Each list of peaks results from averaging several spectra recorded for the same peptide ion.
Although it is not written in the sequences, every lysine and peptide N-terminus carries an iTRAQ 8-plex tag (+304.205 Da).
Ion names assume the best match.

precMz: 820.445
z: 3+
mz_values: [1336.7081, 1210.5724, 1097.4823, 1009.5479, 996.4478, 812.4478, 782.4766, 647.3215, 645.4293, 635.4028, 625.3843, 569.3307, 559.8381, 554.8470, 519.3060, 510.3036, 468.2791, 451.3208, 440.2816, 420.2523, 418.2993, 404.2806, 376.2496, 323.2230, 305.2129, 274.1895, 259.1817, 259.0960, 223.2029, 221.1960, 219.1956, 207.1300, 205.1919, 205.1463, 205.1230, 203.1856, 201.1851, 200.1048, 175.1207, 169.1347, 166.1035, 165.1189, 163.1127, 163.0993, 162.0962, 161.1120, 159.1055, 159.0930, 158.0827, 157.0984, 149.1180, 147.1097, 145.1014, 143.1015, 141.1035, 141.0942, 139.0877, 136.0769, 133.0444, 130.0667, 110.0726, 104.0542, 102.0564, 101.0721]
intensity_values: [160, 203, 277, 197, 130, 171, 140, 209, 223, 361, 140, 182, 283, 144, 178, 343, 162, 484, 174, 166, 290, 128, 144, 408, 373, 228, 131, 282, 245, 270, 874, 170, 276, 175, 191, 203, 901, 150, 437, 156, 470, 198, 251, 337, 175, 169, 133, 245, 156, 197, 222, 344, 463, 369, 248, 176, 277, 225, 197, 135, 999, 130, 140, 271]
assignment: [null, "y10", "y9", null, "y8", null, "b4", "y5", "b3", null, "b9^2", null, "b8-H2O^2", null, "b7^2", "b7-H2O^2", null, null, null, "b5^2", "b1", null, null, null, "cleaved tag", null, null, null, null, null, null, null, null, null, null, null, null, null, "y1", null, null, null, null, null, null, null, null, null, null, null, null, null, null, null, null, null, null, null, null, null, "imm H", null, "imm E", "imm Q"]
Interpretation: LLNHGPTVLITSFDEQSQR - 0.99
Formula: C101[13C]7H175N30[15N]O34
Monoisotopic mass: 2458.3123 Da
Share of listed intensity explained: 28%
Cleavages seen: 10 of 18
Protein match: Uncharacterized protein YddH (yddH, P76121)
Taxon: Escherichia coli
Residues the ladder does not order: L2-N3, P6-T7, V8-L9, S12-D14, E15-Q18

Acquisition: The sample is from Escherichia coli. Ions fragmented via HCD.